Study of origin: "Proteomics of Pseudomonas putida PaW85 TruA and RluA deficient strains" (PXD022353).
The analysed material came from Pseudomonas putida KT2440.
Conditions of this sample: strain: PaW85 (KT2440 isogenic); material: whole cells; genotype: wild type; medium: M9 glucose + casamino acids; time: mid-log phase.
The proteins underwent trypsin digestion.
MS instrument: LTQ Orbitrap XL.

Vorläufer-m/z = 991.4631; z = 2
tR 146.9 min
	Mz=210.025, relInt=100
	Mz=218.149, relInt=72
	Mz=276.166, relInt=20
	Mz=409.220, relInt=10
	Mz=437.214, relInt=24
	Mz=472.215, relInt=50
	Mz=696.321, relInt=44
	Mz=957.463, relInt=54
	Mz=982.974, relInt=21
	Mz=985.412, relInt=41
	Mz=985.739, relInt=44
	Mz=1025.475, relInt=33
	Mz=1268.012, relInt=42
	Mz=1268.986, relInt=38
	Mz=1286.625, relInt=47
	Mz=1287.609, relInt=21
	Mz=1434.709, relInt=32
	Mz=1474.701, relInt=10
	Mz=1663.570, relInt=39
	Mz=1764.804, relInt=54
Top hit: RAEDEGSLVTLDFSEDAK
Probability correct: 0.60
Precursor neutral mass: 1980.912 Da
What each peak is: 218.149 is y2; 696.321 is y6; 1025.475 is y9; 472.215 is b4; 957.463 is b9; 1286.625 is b12; 1764.804 is b16